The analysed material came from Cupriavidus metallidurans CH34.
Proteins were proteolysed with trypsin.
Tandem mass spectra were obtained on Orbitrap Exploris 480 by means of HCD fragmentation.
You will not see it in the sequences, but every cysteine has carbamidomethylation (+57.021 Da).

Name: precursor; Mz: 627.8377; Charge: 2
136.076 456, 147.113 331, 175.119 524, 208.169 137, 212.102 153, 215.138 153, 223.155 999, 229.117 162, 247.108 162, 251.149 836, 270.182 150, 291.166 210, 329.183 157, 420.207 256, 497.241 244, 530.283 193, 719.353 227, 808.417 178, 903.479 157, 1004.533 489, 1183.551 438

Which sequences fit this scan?
  HLTALALDEGSK | 99%

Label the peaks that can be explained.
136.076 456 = unassigned, 147.113 331 = y1, 175.119 524 = unassigned, 208.169 137 = unassigned, 212.102 153 = unassigned, 215.138 153 = int(LT), 223.155 999 = a2, 229.117 162 = int(LD), 247.108 162 = unassigned, 251.149 836 = b2, 270.182 150 = unassigned, 291.166 210 = y3, 329.183 157 = unassigned, 420.207 256 = y4, 497.241 244 = unassigned, 530.283 193 = unassigned, 719.353 227 = y7, 808.417 178 = unassigned, 903.479 157 = y9, 1004.533 489 = y10, 1183.551 438 = unassigned

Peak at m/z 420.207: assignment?
mz=420.207; ion=y4; description=the last 4 residues (EGSK), charge 1+

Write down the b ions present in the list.
b2.

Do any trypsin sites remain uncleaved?
None.

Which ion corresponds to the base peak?
The peak at m/z 223.155 comes from a2, that is, the first 2 residues (HL), charge 1+, minus CO.